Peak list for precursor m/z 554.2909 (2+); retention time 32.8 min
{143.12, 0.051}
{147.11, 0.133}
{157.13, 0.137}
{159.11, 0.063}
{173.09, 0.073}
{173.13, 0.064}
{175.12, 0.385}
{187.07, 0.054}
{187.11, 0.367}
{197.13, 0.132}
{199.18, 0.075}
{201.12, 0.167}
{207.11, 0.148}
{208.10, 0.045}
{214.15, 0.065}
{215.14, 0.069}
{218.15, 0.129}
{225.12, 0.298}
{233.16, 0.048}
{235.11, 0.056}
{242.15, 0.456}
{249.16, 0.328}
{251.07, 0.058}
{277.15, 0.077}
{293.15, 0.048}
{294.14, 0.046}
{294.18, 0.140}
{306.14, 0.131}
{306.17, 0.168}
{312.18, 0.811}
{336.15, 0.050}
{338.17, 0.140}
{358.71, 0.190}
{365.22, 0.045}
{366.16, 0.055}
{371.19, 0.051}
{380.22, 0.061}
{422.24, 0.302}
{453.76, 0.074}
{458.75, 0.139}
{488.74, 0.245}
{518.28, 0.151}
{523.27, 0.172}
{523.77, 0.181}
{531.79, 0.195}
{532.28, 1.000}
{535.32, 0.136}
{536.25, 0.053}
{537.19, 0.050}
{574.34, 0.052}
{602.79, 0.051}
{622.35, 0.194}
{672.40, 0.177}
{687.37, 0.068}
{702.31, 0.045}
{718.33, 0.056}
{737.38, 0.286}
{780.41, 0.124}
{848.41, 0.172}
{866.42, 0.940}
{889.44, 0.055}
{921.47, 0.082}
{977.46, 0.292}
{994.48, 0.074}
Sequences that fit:
- LQQ[+0.9840]DSIGFAK (almost certain, 99%)
Monoisotopic mass: 1106.5608 Da
Intensity explained: 37%
Bonds covered: 9 of 9
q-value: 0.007
Order not fixed by the main ion series: none
Matched peaks: 147.11 y(1) | 201.12 y(2)-NH3 | 214.15 a(2) | 218.15 y(2) | 225.12 b(2)-NH3 | 242.15 b(2) | 365.22 y(3) | 371.19 b(3) | 422.24 y(4) | 488.74 y(9)-H2O 2+ | 535.32 y(5) | 622.35 y(6) | 737.38 y(7) | 848.41 y(8)-H2O | 866.42 y(8) | 977.46 y(9)-NH3 | 994.48 y(9)

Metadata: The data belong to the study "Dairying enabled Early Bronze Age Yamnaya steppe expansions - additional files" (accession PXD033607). Recorded for this sample: organism: Homo sapiens; material: dental calculus. Proteins were digested with trypsin. How were the spectra acquired? On Q Exactive HF, using HCD.